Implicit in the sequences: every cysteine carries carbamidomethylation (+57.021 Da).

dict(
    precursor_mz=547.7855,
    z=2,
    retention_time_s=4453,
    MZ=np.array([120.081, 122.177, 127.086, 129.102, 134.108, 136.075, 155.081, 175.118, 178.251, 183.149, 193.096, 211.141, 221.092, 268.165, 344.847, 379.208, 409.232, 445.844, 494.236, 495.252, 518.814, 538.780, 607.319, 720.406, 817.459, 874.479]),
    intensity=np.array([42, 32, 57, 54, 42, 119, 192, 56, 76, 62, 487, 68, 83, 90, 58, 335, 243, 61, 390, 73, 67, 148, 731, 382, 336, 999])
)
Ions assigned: 175.118 (y1 +R); 379.208 (y3 +GF); 494.236 (y4 +D); 607.319 (y5 +L); 720.406 (y6 +L); 817.459 (y7 +P); 409.232 (y7++); 874.479 (y8 +G); 221.092 (b2 +GY); 193.096 (a2); 538.780 (p-H2O++); 127.086 (internal-GP-CO); 155.081 (internal-GP); 268.165 (internal-GPL); 120.081 (F immonium); 136.075 (Y immonium)
Interpretation: GYGPLLDGFR
Estimated probability: 0.99
Modifications: none
Elemental formula: C51H75N13O14
Calculated mass: 1093.5556 Da
Matched intensity: 89%
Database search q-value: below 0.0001
Source protein: Ornithine aminotransferase 2 (rocD2, P60297)
Organism: Staphylococcus aureus
Order not fixed by the main ion series: G1-Y2, G8-F9

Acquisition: Material from Staphylococcus aureus was analysed. Proteins were cut into peptides with trypsin. Note that the instrument was Orbitrap Fusion Lumos.